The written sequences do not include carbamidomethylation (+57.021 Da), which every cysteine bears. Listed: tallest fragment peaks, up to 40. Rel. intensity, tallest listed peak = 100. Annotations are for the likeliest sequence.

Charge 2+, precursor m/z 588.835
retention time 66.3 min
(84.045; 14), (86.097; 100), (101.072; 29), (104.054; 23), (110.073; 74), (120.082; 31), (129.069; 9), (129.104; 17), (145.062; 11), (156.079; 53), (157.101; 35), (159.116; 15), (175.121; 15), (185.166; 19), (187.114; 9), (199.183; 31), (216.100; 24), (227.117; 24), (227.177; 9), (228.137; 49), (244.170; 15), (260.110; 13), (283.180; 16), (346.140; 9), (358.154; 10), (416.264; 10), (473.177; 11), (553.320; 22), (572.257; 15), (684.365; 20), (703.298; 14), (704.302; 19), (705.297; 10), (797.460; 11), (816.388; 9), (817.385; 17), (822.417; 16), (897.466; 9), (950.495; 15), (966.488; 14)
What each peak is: y2 +PK = 244.170, y7 = 822.417, y8 +Q = 950.495, b2 +LI = 227.177, y1-H2O = 129.104, a2 = 199.183, Q-NH3 immonium = 84.045, L/I immonium = 86.097, Q immonium = 101.072, F immonium = 120.082
Rank 1: LIQFCLSAPK (prob. 0.25)
Neutral mass: 1175.655 Da

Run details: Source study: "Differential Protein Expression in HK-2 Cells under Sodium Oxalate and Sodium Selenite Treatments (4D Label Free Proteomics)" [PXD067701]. Source species: Homo sapiens. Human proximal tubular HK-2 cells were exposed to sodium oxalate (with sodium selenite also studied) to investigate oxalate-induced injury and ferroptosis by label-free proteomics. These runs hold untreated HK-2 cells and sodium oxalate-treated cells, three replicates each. The enzyme used for digestion was trypsin. Precursors were fragmented using HCD; instrument: Q Exactive.